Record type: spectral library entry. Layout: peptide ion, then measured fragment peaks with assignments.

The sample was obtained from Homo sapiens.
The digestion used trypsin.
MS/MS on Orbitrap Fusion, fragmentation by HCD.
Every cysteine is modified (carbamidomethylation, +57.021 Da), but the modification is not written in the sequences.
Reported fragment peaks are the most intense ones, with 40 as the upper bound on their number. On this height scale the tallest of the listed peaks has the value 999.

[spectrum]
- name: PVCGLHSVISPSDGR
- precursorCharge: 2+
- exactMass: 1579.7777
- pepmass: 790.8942
169.133 | 124 (a2)
173.449 | 422
175.118 | 127 (y1)
193.259 | 96
222.004 | 112
232.142 | 592 (y2)
255.133 | 112
308.070 | 117
331.143 | 110 (int(CGL))
365.681 | 113
414.180 | 260 (b4)
424.810 | 101
484.303 | 121
499.271 | 242
531.251 | 296 (y5)
618.286 | 333 (y6)
636.325 | 237 (a6)
664.323 | 276 (b6)
692.839 | 270 (y13 2+)
731.370 | 314 (y7)
732.346 | 116
733.350 | 137 (b7-H2O)
742.368 | 297 (y14 2+)
773.357 | 153
781.887 | 345 (parent-H2O 2+)
782.406 | 269
830.434 | 301 (y8)
897.380 | 122
899.450 | 140 (y9-H2O)
917.472 | 999 (y9)
1054.529 | 772 (y10)
1132.027 | 117
1224.640 | 190 (y12)
1384.665 | 144 (y13)
Match probability: 99%

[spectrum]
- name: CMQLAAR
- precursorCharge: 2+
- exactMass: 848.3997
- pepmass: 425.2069
120.081 | 131
129.102 | 452
130.086 | 102
133.042 | 261 (a1)
136.075 | 229
143.118 | 160
147.113 | 91
158.092 | 187 (y1-NH3)
161.039 | 87
167.092 | 88
171.059 | 101
173.074 | 83
173.453 | 174
175.119 | 781 (y1)
183.076 | 184
199.054 | 187
199.181 | 86
200.103 | 197
216.080 | 999
229.129 | 115 (y2-NH3)
235.118 | 179
246.155 | 301 (y2)
247.057 | 90
264.083 | 261 (a2)
288.201 | 98
292.078 | 106 (b2)
300.166 | 107 (y3-NH3)
317.193 | 270 (y3)
331.209 | 129
413.254 | 105 (y4-NH3)
420.139 | 96 (b3)
430.277 | 634 (y4)
439.230 | 191
540.328 | 173
541.311 | 524 (y5-NH3)
552.315 | 334
558.335 | 935 (y5)
651.383 | 565
689.376 | 300 (y6)
762.419 | 192
Match probability: 99%

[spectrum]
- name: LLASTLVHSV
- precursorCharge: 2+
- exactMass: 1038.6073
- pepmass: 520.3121
120.081 | 563
129.102 | 160
136.076 | 166
147.113 | 216
173.129 | 105
173.450 | 88
175.119 | 194
199.181 | 999 (a2)
223.108 | 683
225.098 | 108
227.175 | 479 (b2)
251.102 | 91
260.197 | 314
261.123 | 540
281.051 | 113
299.062 | 140
300.061 | 138
324.165 | 257 (y3-H2O)
342.177 | 665 (y3)
355.197 | 86
373.209 | 118 (int(LAST))
407.265 | 124
416.262 | 132
441.247 | 132 (y4)
472.278 | 100
529.348 | 225
538.302 | 82
581.340 | 105
609.334 | 219
633.300 | 103
655.380 | 82 (y6)
658.391 | 361
678.356 | 95
696.371 | 131
706.358 | 117
742.411 | 193 (y7)
789.429 | 769
795.438 | 134 (y8-H2O)
813.448 | 448 (y8)
926.540 | 96 (y9)
Match probability: 99%

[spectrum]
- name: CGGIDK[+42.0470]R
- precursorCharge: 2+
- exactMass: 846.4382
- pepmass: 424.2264
127.050 | 77
129.102 | 178
133.043 | 278 (a1)
143.118 | 82
173.134 | 999
175.119 | 257 (y1)
189.160 | 79
190.065 | 96 (a2)
201.033 | 54
218.059 | 165 (b2)
227.116 | 54
230.648 | 61
262.151 | 199
275.081 | 314 (b3)
286.187 | 138
315.700 | 79 (y5 2+)
344.210 | 93 (y6 2+)
345.261 | 165 (y2)
360.169 | 83
378.723 | 219
400.254 | 89
406.708 | 88
407.204 | 84
415.220 | 147 (parent-H2O 2+)
415.714 | 471 (parent-NH3 2+)
443.261 | 367 (y3-NH3)
474.293 | 80
476.246 | 58
503.193 | 130 (b5)
531.312 | 126
556.346 | 89 (y4-NH3)
570.362 | 114
605.289 | 181
613.368 | 295 (y5-NH3)
627.386 | 173
628.354 | 54
670.389 | 410 (y6-NH3)
673.331 | 130 (b6)
690.357 | 74
691.345 | 477
Match probability: 90%